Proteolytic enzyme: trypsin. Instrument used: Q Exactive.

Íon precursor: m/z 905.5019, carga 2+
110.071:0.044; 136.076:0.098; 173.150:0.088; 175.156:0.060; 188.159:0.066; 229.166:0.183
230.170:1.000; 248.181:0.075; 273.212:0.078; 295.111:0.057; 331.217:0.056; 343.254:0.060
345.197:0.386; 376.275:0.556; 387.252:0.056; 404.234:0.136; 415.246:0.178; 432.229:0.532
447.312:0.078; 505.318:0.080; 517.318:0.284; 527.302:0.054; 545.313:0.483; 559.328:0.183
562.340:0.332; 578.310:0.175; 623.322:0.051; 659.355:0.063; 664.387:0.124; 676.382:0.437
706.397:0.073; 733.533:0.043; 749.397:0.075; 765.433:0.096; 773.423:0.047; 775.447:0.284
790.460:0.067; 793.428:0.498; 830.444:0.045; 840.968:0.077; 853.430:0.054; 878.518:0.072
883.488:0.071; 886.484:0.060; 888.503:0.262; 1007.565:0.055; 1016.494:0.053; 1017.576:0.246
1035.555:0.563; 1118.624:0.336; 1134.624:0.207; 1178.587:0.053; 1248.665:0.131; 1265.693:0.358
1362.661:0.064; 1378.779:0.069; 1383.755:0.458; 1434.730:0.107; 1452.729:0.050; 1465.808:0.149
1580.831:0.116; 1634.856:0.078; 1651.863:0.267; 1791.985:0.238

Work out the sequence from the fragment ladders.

Precursor neutral mass is 1808.989 Da (m/z 905.5019, charge state 2+).

y ions in order from the C-terminus, measured from water plus a proton (19.018):
y1 376.275: +357.257 = K(+229.16)
y2 505.318: +129.043 = E
y3 562.340: +57.022 = G
y4 676.382: +114.042 = N
y5 775.447: +99.065 = V
y7 1017.576: +242.129 = a gap that could be E + L/I
y8 1118.624: +101.048 = T
y9 1265.693: +147.069 = F
y10 1378.779: +113.086 = L/I
y11 1465.808: +87.029 = S
From the final y ion to the whole peptide (MH+): 344.19 = D with the terminal +229.16

Starting from a proton (1.007), the b series reads from the N-terminus:
b1 345.197: +344.190 = D with the terminal +229.16
b2 432.229: +87.032 = S
b3 545.313: +113.084 = L/I
b5 793.428: +248.115 = a gap that could be F + T
b7 1035.555: +242.127 = a gap that could be E + L/I
b8 1134.624: +99.069 = V
b9 1248.665: +114.041 = N
b 1434.730: +186.065 = a gap that could be W, or A + D, or E + G
Delta (MH+ - H2O - last b): 357.26 = K(+229.16)

That gives [TMT6plex]-DSLFT<242.127>VNGEK[TMT6plex]; these steps do not settle the rest. Each L may be isoleucine.

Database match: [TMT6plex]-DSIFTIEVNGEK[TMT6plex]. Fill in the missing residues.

Gap 242.127 -> IE (242.127)
The peptide's calculated mass is 1808.993 Da.

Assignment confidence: secure, 99%
Assigned peaks: 230.170: whole tag; 345.197: b(1); 376.275: y(1); 404.234: a(2); 432.229: b(2); 505.318: y(2); 517.318: a(3); 527.302: b(3)-H2O; 545.313: b(3); 562.340: y(3); 659.355: y(4)-NH3; 676.382: y(4); 765.433: a(5); 775.447: y(5); 793.428: b(5); 886.484: y(6)-H2O; 888.503: b(6)-H2O; 1007.565: a(7); 1017.576: y(7); 1035.555: b(7); 1118.624: y(8); 1134.624: b(8); 1248.665: b(9); 1265.693: y(9); 1378.779: y(10); 1434.730: b(11); 1465.808: y(11)